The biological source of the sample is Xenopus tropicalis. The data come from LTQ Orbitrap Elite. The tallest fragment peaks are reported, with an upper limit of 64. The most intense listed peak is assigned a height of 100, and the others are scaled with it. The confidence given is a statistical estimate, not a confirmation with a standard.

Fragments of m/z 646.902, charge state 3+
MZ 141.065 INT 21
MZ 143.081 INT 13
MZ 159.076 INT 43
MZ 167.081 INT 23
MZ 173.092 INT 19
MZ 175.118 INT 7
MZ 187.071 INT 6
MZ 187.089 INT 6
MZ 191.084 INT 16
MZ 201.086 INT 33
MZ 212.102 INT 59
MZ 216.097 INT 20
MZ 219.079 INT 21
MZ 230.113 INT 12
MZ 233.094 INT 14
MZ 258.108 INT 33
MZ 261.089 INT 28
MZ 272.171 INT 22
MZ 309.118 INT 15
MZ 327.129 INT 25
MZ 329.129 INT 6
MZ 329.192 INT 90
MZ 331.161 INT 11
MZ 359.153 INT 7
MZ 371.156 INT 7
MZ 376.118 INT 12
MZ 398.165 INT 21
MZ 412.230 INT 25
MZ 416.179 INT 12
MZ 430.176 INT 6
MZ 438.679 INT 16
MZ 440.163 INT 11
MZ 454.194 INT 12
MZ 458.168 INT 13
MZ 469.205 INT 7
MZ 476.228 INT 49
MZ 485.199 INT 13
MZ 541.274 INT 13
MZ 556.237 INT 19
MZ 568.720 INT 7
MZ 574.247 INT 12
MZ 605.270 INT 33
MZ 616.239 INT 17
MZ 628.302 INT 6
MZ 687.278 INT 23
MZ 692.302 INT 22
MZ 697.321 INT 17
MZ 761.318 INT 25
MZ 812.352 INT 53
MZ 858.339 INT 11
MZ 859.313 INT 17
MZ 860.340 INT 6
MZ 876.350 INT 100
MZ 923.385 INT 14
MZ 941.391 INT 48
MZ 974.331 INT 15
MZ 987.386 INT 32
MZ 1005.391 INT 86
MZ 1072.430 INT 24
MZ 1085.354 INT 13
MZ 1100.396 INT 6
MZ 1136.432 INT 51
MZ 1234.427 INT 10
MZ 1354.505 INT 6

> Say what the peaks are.
175.118  y1 +R
272.171  y2 +P
329.192  y3 +G
476.228  y4 +M[+15.9949]
605.270  y5 +E
692.302  y6 +S
974.331  y8 +DS[+79.9663]
159.076  b2 +AS
230.113  b3 +A
359.153  b4 +E
416.179  b5 +G
574.247  b7 +AS
412.230  y4-CH4SO
541.274  y5-CH4SO
628.302  y6-CH4SO
761.318  y7-H3PO4
876.350  y8-H3PO4
438.679  y8-H3PO4++
1005.391  y9-H3PO4
1085.354  y9-H2O
1136.432  y10-H3PO4
568.720  y10-H3PO4++
1354.505  y12-H3PO4
141.065  b2-H2O
212.102  b3-H2O
398.165  b5-H2O
469.205  b6-H2O
556.237  b7-H2O
687.278  b8-H2O
331.161  a4
173.092  internal-AE-CO
187.071  internal-EG
191.084  internal-SM-CO
201.086  internal-AE
216.097  internal-GAS
219.079  internal-SM
233.094  internal-ME-CO
258.108  internal-AEG
261.089  internal-ME
376.118  internal-MED

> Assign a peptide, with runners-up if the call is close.
ASAEGASMMEDS[+79.9663]SEM[+15.9949]GPR (95%)

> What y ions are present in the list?
y1, y2, y3, y4, y5, y6 and y8.

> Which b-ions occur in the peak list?
b2, b3, b4, b5 and b7.

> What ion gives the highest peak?
m/z: 876.350 | Ion: y8-H3PO4 | Description: the last 8 residues (DSSEMGPR), charge 1+ after loss of phosphoric acid